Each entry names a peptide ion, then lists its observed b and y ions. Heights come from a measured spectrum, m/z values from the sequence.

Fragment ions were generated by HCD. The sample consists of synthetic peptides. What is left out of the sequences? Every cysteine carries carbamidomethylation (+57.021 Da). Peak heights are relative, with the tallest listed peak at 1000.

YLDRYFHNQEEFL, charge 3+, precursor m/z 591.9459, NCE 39
* 132.102, 1000 y_1
* 279.170, 785 y_2
* 498.240, 407 b_7^2
* 548.283, 204 b_4
* 555.262, 855 b_8^2
* 619.291, 467 b_9^2
* 683.812, 337 b_10^2
* 711.346, 189 b_5
* 748.334, 64 b_11^2
* 858.414, 547 b_6
* 995.473, 405 b_7
* 1109.516, 123 b_8

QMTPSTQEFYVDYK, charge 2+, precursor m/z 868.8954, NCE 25
* 147.113, 77 y_1
* 260.106, 385 b_2
* 310.176, 267 y_2
* 361.154, 360 b_3
* 425.203, 179 y_3
* 524.271, 96 y_4
* 687.335, 105 y_5
* 688.822, 718 y_11^2
* 739.346, 369 y_12^2
* 834.403, 93 y_6
* 963.446, 89 y_7
* 1050.456, 21 b_9
* 1091.504, 108 y_8
* 1192.552, 116 y_9
* 1279.584, 104 y_10
* 1376.637, 1000 y_11
* 1477.685, 285 y_12

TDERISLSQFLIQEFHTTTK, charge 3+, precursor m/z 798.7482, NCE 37
* 147.113, 236 y_1
* 248.160, 135 y_2
* 349.208, 116 y_3
* 450.256, 292 y_4
* 502.226, 112 b_4
* 587.315, 388 y_5
* 589.296, 131 b_10^2
* 615.310, 65 b_5
* 702.342, 268 b_6
* 734.383, 255 y_6
* 815.426, 322 b_7
* 863.426, 307 y_7
* 902.458, 211 b_8
* 991.484, 367 y_8
* 1030.516, 1000 b_9
* 1104.568, 407 y_9
* 1177.585, 555 b_10
* 1217.652, 109 y_10
* 1290.669, 177 b_11

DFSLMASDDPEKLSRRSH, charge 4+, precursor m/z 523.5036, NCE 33
* 156.077, 1000 y_1
* 243.109, 53 y_2
* 263.103, 284 b_2
* 350.135, 103 b_3
* 370.544, 115 y_9^3
* 399.210, 14 y_3
* 408.886, 27 y_10^3
* 442.265, 54 y_7^2
* 447.229, 20 y_11^3
* 476.239, 76 y_12^3
* 499.918, 140 y_13^3
* 506.786, 34 y_8^2
* 543.599, 124 y_14^3
* 555.311, 830 y_4
* 555.312, 830 y_9^2
* 581.293, 19 y_15^3
* 610.304, 32 y_16^3
* 612.826, 184 y_10^2
* 642.343, 33 y_5
* 670.339, 211 y_11^2
* 713.855, 470 y_12^2
* 749.374, 647 y_13^2
* 814.894, 338 y_14^2

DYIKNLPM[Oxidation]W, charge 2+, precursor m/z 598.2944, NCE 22
* 205.097, 397 y_1
* 279.098, 364 b_2
* 352.133, 115 y_2
* 374.205, 6 b_6^2
* 392.182, 143 b_3
* 422.732, 102 b_7^2
* 449.185, 1000 y_3
* 459.249, 70 y_7^2
* 496.250, 189 b_8^2
* 520.277, 26 b_4
* 540.781, 15 y_8^2
* 562.269, 30 y_4
* 634.320, 40 b_5
* 676.312, 49 y_5
* 747.404, 727 b_6
* 804.407, 377 y_6
* 844.456, 71 b_7
* 917.491, 405 y_7
* 991.492, 579 b_8

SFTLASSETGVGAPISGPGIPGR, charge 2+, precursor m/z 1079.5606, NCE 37
* 175.119, 203 y_1
* 232.140, 28 y_2
* 235.108, 242 b_2
* 329.193, 1000 y_3
* 336.155, 335 b_3
* 442.277, 32 y_4
* 449.239, 47 b_4
* 499.299, 15 y_5
* 520.277, 47 b_5
* 596.352, 157 y_6
* 607.309, 13 b_6
* 653.373, 160 y_7
* 740.405, 182 y_8
* 853.489, 25 y_9
* 950.542, 542 y_10
* 1021.579, 108 y_11
* 1078.600, 431 y_12
* 1177.669, 86 y_13
* 1234.690, 190 y_14
* 1335.738, 163 y_15
* 1464.781, 63 y_16
* 1551.812, 87 y_17
* 1638.845, 100 y_18
* 1709.882, 46 y_19

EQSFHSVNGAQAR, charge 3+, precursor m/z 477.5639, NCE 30
* 175.119, 338 y_1
* 187.611, 35 y_3^2
* 223.130, 30 y_4^2
* 246.156, 394 y_2
* 258.108, 47 b_2
* 374.215, 1000 y_3
* 445.252, 386 y_4
* 470.241, 520 y_9^2
* 502.273, 861 y_5
* 543.776, 93 y_10^2
* 587.292, 525 y_11^2
* 616.316, 931 y_6
* 715.385, 254 y_7
* 802.417, 505 y_8
* 939.476, 78 y_9

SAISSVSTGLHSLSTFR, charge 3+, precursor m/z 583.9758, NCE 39
* 159.076, 337 b_2
* 175.119, 311 y_1
* 272.160, 149 b_3
* 322.187, 90 y_2
* 359.193, 48 b_4
* 423.235, 85 y_3
* 424.225, 402 y_7^2
* 480.767, 61 y_8^2
* 509.277, 139 y_9^2
* 510.267, 257 y_4
* 559.801, 146 y_10^2
* 603.317, 310 y_11^2
* 623.351, 274 y_5
* 652.852, 84 y_12^2
* 696.367, 126 y_13^2
* 710.383, 1000 y_6
* 739.884, 182 y_14^2
* 847.442, 906 y_7
* 960.526, 179 y_8
* 1017.548, 525 y_9
* 1118.595, 280 y_10
* 1205.627, 595 y_11
* 1304.696, 40 y_12
* 1591.844, 25 y_15

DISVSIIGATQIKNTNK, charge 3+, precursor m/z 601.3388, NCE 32
* 147.113, 816 y_1
* 229.118, 801 b_2
* 261.156, 249 y_2
* 316.150, 299 b_3
* 362.203, 98 y_3
* 415.219, 65 b_4
* 473.769, 83 y_8^2
* 476.246, 182 y_4
* 502.251, 82 b_5
* 509.288, 160 y_9^2
* 537.799, 458 y_10^2
* 594.341, 770 y_11^2
* 604.341, 287 y_5
* 615.335, 75 b_6
* 650.883, 201 y_12^2
* 694.399, 1000 y_13^2
* 728.419, 87 b_7
* 743.933, 146 y_14^2
* 787.449, 699 y_15^2
* 828.452, 136 b_16^2
* 946.532, 237 y_8
* 1017.569, 135 y_9
* 1074.590, 720 y_10
* 1187.674, 199 y_11
* 1387.790, 74 y_13

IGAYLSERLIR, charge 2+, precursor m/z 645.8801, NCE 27
* 171.113, 156 b_2
* 175.119, 1000 y_1
* 242.150, 298 b_3
* 288.203, 65 y_2
* 401.287, 83 y_3
* 405.213, 174 b_4
* 443.777, 69 y_7^2
* 502.282, 31 b_9^2
* 518.297, 59 b_5
* 525.309, 90 y_8^2
* 557.388, 223 y_4
* 558.824, 23 b_10^2
* 560.827, 66 y_9^2
* 589.338, 144 y_10^2
* 686.431, 25 y_5
* 734.372, 60 b_7
* 773.463, 60 y_6
* 886.547, 41 y_7
* 890.473, 55 b_8
* 1003.557, 57 b_9
* 1116.641, 369 b_10

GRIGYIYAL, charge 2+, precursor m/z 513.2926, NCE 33
* 132.102, 543 y_1
* 203.139, 456 y_2
* 214.130, 31 b_2
* 274.153, 11 b_5^2
* 327.214, 7 b_3
* 330.695, 24 b_6^2
* 366.202, 26 y_3
* 384.235, 17 b_4
* 412.227, 9 b_7^2
* 547.299, 300 b_5
* 660.383, 1000 b_6
* 823.446, 798 b_7
* 894.483, 336 b_8